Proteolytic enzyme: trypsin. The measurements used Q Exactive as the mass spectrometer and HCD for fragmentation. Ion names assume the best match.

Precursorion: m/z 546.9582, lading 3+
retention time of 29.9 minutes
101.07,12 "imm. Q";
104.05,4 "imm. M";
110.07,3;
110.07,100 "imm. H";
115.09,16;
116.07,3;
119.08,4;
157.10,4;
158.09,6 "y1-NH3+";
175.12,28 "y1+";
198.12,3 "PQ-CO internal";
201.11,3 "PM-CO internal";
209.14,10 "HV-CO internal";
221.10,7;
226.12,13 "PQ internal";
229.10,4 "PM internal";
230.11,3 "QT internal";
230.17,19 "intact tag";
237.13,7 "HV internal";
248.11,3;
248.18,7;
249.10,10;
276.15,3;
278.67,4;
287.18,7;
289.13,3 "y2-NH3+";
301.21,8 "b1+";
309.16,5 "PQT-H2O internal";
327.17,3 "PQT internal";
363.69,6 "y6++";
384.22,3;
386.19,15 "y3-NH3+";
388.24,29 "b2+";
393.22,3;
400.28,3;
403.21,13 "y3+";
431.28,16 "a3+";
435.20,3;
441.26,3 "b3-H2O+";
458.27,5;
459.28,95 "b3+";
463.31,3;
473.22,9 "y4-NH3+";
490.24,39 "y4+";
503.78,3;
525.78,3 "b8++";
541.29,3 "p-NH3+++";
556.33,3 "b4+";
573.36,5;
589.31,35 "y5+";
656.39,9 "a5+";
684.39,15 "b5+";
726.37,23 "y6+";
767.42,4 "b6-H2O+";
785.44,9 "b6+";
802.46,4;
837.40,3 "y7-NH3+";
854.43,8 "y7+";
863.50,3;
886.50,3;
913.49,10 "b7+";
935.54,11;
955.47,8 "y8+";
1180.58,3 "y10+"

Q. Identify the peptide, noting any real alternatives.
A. (tmt)-ASAPQTQHVSPMR (99%)

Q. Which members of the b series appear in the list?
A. b1, b2, b3, b4, b5, b6, b7 and b8.

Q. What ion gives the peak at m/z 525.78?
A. Peak m/z 525.78 -> b8++: the first 8 residues (ASAPQTQH), charge 2+.

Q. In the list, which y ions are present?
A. y1, y3, y4, y5, y6, y7, y8 and y10.

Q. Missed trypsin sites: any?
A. The peptide contains none.